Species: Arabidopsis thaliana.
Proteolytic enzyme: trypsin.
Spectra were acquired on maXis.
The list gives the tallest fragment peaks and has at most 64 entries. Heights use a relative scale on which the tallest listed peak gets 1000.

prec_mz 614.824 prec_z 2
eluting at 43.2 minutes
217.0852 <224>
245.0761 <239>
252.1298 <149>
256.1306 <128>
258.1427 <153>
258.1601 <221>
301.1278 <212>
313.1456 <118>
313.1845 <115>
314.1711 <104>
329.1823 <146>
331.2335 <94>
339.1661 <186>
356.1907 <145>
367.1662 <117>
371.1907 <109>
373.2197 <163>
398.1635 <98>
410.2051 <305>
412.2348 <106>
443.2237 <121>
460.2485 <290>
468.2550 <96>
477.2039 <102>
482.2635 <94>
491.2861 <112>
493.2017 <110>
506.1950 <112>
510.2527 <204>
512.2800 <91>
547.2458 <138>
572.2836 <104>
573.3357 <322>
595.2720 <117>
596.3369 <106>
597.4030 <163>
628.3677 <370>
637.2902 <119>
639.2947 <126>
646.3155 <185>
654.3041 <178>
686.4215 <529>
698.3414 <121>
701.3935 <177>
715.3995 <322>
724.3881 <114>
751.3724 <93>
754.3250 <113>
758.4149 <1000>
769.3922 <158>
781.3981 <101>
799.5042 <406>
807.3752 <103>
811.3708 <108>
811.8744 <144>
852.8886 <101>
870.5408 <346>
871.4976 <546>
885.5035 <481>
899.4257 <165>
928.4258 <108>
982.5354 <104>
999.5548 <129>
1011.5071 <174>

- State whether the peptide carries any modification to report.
  No reportable modification.

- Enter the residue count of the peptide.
  12 residues in total.

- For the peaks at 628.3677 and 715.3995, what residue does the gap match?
  The interval measures 87.0318 and matches serine (S), residue mass 87.0320.

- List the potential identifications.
  * DEVGLSPAELAK: 99%

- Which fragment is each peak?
  331.2335 = y3+, 628.3677 = y6+, 715.3995 = y7+, 885.5035 = y9+, 245.0761 = b2+, 698.3414 = b7+, 1011.5071 = b10+, 751.3724 = b8-H2O+, 217.0852 = a2+

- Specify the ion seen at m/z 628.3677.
  At m/z 628.3677 the ion is y6+, which denotes the last 6 residues (PAELAK), charge 1+.

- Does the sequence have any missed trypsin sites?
  No site was missed.